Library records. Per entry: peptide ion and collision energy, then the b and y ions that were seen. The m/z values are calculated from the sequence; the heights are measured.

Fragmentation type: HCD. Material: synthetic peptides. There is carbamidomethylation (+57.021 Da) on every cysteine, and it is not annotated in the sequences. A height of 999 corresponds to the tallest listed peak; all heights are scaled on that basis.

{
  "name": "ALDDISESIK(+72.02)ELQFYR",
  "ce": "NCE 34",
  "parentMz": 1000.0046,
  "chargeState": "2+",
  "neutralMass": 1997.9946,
  "ions": [[175.12,287,"y1"],[185.13,419,"b2"],[300.16,229,"b3"],[338.18,194,"y2"],[415.18,678,"b4"],[485.25,293,"y3"],[528.27,80,"b5"],[613.31,275,"y4"],[615.30,25,"b6"],[726.39,318,"y5"],[855.44,382,"y6"],[1055.55,595,"y7"],[1168.64,266,"y8"],[1255.67,659,"y9"],[1384.71,320,"y10"],[1386.70,121,"b12"],[1471.74,999,"y11"],[1584.83,72,"y12"],[1699.85,50,"y13"],[1814.88,42,"y14"]]
}

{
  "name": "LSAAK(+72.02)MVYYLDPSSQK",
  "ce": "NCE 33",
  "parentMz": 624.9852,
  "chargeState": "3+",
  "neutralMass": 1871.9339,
  "ions": [[147.11,89,"y1"],[181.61,134,"y3++"],[201.12,68,"b2"],[272.16,95,"b3"],[273.65,90,"y5++"],[275.17,48,"y2"],[343.20,93,"b4"],[362.20,105,"y3"],[449.24,100,"y4"],[543.31,192,"b5"],[546.29,999,"y5"],[550.77,19,"y9++"],[661.32,276,"y6"],[674.35,134,"b6"],[773.42,104,"b7"],[774.40,282,"y7"],[936.49,80,"b8"],[937.46,207,"y8"],[1100.53,147,"y9"]]
}

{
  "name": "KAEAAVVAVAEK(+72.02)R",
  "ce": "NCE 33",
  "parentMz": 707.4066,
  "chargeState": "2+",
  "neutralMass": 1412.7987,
  "ions": [[175.12,651,"y1"],[200.14,408,"b2"],[329.18,140,"b3"],[375.24,274,"y2"],[400.22,230,"b4"],[471.26,293,"b5"],[504.28,85,"y3"],[570.32,326,"b6"],[575.31,169,"y4"],[669.39,112,"b7"],[674.38,247,"y5"],[740.43,46,"b8"],[745.42,765,"y6"],[839.50,59,"b9"],[844.49,999,"y7"],[943.56,795,"y8"],[1014.59,666,"y9"],[1085.63,549,"y10"],[1214.67,573,"y11"],[1285.71,518,"y12"]]
}

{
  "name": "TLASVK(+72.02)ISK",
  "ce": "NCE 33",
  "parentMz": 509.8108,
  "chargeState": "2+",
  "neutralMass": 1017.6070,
  "ions": [[147.11,90,"y1"],[215.14,444,"b2"],[234.14,107,"y2"],[286.18,41,"b3"],[347.23,155,"y3"],[373.21,14,"b4"],[547.34,169,"y4"],[646.41,88,"y5"],[733.45,317,"y6"],[804.48,999,"y7"],[917.57,33,"y8"]]
}

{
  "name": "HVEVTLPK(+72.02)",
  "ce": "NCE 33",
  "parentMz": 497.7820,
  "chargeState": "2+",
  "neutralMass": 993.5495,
  "ions": [[110.07,333,"immonium H"],[316.19,30,"y2"],[366.18,71,"b3"],[465.25,107,"b4"],[566.29,724,"b5"],[679.38,999,"b6"]]
}

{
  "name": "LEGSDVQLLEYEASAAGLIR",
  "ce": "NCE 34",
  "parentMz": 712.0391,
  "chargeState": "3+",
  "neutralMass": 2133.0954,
  "ions": [[175.12,368,"y1"],[243.13,312,"b2"],[288.20,114,"y2"],[300.16,45,"b3"],[387.19,23,"b4"],[401.29,67,"y3"],[444.25,25,"y9++"],[458.31,609,"y4"],[502.21,89,"b5"],[529.35,696,"y5"],[600.38,523,"y6"],[601.28,91,"b6"],[687.41,857,"y7"],[729.34,310,"b7"],[758.45,999,"y8"],[842.43,367,"b8"],[887.49,514,"y9"],[955.51,177,"b9"],[1050.56,516,"y10"],[1084.55,312,"b10"],[1179.60,398,"y11"],[1247.62,50,"b11"],[1292.68,103,"y12"],[1376.66,17,"b12"],[1405.77,42,"y13"]]
}